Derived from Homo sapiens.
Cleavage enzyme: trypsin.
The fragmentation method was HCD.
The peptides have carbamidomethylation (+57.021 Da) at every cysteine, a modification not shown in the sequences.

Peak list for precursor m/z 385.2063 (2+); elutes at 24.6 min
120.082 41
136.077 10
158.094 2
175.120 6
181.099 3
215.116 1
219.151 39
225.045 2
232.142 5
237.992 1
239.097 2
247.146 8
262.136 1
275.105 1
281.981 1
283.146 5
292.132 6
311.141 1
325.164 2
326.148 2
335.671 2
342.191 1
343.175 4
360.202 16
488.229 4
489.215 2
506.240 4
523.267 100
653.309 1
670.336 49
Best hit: VFYQGR [99%]
Molecular formula: C36H52N10O9 | Monoisotopic mass: 768.3919 Da | Precursor mass error: +8.0 ppm | Intensity explained: 94% | From protein: Amine oxidase [copper-containing] 3 (AOC3, Q16853) | Position in protein: 264-269 | Organism: Homo sapiens
Assignments:
  523.267 y4
  670.336 y5
  120.082 imm(F)
  219.151 a2
  360.202 y3
  136.077 imm(Y)
  247.146 b2
  292.132 int(YQ)
  175.120 y1
  232.142 y2
  283.146 int(FY-CO)
  506.240 y4-NH3
  343.175 y3-NH3
  158.094 y1-NH3
  335.671 y5++
  653.309 y5-NH3
  311.141 int(FY)
  262.136 y4++
  215.116 y2-NH3
  342.191 y3-H2O